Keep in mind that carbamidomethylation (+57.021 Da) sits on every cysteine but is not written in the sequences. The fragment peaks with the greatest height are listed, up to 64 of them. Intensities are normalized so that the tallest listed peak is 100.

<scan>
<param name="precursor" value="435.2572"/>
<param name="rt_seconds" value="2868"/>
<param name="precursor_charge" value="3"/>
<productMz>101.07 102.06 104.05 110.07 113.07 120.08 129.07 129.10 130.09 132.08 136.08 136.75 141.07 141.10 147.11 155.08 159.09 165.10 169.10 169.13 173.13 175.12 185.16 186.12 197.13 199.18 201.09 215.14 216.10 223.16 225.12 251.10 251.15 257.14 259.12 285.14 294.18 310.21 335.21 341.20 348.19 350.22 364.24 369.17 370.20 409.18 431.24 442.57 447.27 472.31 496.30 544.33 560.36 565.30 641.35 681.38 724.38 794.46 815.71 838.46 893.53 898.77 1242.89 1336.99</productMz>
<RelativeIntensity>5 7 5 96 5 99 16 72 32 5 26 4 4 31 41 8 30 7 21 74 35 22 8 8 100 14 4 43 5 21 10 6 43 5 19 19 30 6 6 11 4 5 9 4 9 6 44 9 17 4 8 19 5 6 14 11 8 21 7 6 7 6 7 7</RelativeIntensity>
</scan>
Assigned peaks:
147.11  y1 +K
294.18  y2 +F
431.24  y3 +H
544.33  y4 +L
681.38  y5 +H
341.20  y5²⁺
794.46  y6 +L
893.53  y7 +V
447.27  y7²⁺
129.10  y1-H2O
130.09  y1-NH3
225.12  b2-H2O
102.06  a1
215.14  a2
310.21  int PVL
350.22  int VLH
364.24  int LHL
560.36  int PVLHL
110.07  immonium H
120.08  immonium F
Peptide: ELAPVLHLHFK (0.99)
Modifications: none | Precursor error: +3.8 ppm | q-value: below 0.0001 | From protein: FAD dependent oxidoreductase (FUT82_04420, A0A0B7GTD3)

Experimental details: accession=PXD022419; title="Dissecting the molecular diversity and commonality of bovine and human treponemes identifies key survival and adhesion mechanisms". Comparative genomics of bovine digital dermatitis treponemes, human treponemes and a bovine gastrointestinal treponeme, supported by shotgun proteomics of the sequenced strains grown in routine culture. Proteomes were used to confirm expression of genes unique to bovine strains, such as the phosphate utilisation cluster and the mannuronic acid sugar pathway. Recorded for this sample: material: cell pellet. The digesting enzyme was trypsin. Spectra from Q Exactive.